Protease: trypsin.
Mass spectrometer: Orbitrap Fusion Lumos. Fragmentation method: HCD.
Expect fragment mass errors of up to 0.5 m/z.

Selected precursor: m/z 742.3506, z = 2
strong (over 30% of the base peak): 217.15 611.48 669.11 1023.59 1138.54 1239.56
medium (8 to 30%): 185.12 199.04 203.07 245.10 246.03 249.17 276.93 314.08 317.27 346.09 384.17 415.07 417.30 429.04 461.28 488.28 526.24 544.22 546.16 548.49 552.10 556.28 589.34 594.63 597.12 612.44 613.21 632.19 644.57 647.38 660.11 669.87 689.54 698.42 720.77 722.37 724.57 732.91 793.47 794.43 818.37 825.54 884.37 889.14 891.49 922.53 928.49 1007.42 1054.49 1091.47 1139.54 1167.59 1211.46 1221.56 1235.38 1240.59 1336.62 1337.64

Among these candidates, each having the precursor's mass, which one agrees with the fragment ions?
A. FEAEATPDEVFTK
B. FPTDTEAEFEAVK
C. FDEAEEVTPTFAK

The answer is B.

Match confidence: 0.99
Fragment ions: 217.15 a2; 245.10 b2; 317.27 y3; 346.09 b3; 461.28 b4; 544.22 b5-H2O; 611.48 y11-H2O++; 669.11 y12++; 722.37 y6; 793.47 y7; 891.49 b8; 922.53 y8; 1023.59 y9; 1138.54 y10; 1139.54 y10 M+1; 1167.59 b10; 1239.56 y11; 1240.59 y11 M+1; 1336.62 y12